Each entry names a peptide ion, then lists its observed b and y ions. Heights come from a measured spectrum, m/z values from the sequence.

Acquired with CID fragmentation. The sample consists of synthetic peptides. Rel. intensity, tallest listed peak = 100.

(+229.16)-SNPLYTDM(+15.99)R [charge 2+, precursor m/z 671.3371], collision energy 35
(322.154, 28.6) <y(2)>, (431.245, 4.8) <b(2)>, (641.382, 9.5) <b(4)>,
(804.445, 4.8) <b(5)>, (1020.520, 100.0) <b(7)>

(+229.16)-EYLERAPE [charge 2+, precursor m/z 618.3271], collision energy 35
(245.113, 22.0) <y(2)>, (316.150, 5.0) <y(3)>, (359.213, 16.0) <b(1)>,
(439.224, 4.0) <y(7)^2>, (460.756, 100.0) <b(5)^2>, (472.251, 27.0) <y(4)>,
(496.274, 28.0) <b(6)^2>, (522.276, 17.0) <b(2)>, (544.801, 17.0) <b(7)^2>,
(601.294, 11.0) <y(5)>, (635.360, 18.0) <b(3)>, (714.378, 9.0) <y(6)>,
(764.403, 35.0) <b(4)>, (877.441, 27.0) <y(7)>, (920.504, 5.0) <b(5)>,
(991.541, 3.0) <b(6)>

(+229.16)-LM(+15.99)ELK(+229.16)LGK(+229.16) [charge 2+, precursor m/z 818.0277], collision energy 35
(343.254, 44.0) <b(1)>, (376.276, 44.0) <y(1)>, (433.297, 80.0) <y(2)>,
(452.323, 9.0) <y(4)^2>, (490.290, 17.0) <b(2)>, (508.865, 61.0) <y(5)^2>,
(545.341, 16.0) <b(5)^2>, (546.381, 100.0) <y(3)>, (573.387, 19.0) <y(6)^2>,
(601.883, 16.0) <b(6)^2>, (619.332, 47.0) <b(3)>, (630.393, 18.0) <b(7)^2>,
(646.904, 29.0) <y(7)^2>, (732.416, 40.0) <b(4)>, (903.639, 54.0) <y(4)>,
(1016.723, 80.0) <y(5)>, (1089.674, 50.0) <b(5)>, (1145.766, 32.0) <y(6)>,
(1202.758, 58.0) <b(6)>, (1259.780, 20.0) <b(7)>, (1292.801, 44.0) <y(7)>

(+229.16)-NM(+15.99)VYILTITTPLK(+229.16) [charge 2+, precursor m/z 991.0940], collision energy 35
(344.213, 8.2) <b(1)>, (376.276, 29.5) <y(1)>, (489.360, 4.9) <y(2)>,
(491.249, 8.2) <b(2)>, (586.413, 100.0) <y(3)>, (590.317, 11.5) <b(3)>,
(687.460, 29.5) <y(4)>, (745.973, 1.6) <y(11)^2>, (753.380, 21.3) <b(4)>,
(788.508, 68.8) <y(5)>, (819.491, 1.6) <y(12)^2>, (866.464, 29.5) <b(5)>,
(901.592, 29.5) <y(6)>, (979.548, 14.8) <b(6)>, (1002.640, 32.8) <y(7)>,
(1080.596, 18.0) <b(7)>, (1115.724, 44.3) <y(8)>, (1193.680, 9.8) <b(8)>,
(1228.808, 18.0) <y(9)>, (1294.728, 9.8) <b(9)>, (1391.871, 21.3) <y(10)>,
(1395.776, 3.3) <b(10)>, (1490.940, 6.6) <y(11)>, (1492.828, 1.6) <b(11)>,
(1605.912, 3.3) <b(12)>

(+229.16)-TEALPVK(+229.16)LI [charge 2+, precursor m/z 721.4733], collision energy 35
(331.218, 7.0) <b(1)>, (456.328, 1.0) <y(6)^2>, (460.260, 25.0) <b(2)>,
(491.847, 2.0) <y(7)^2>, (531.298, 42.0) <b(3)>, (556.368, 2.0) <y(8)^2>,
(599.384, 58.0) <b(7)^2>, (602.444, 14.0) <y(3)>, (644.382, 82.0) <b(4)>,
(655.926, 62.0) <b(8)^2>, (701.512, 6.0) <y(4)>, (741.434, 3.0) <b(5)>,
(798.565, 100.0) <y(5)>, (840.503, 9.0) <b(6)>, (911.649, 19.0) <y(6)>,
(982.686, 21.0) <y(7)>, (1111.729, 8.0) <y(8)>

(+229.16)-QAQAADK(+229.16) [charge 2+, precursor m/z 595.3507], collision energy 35
(317.192, 1.0) <y(4)^2>, (358.229, 28.0) <b(1)>, (376.276, 100.0) <y(1)>,
(381.221, 2.0) <y(5)^2>, (429.266, 25.0) <b(2)>, (491.303, 10.0) <y(2)>,
(557.324, 30.0) <b(3)>, (562.340, 25.0) <y(3)>, (628.362, 12.0) <b(4)>,
(633.377, 26.0) <y(4)>, (699.399, 17.0) <b(5)>, (761.435, 12.0) <y(5)>,
(814.426, 85.0) <b(6)>, (832.473, 50.0) <y(6)>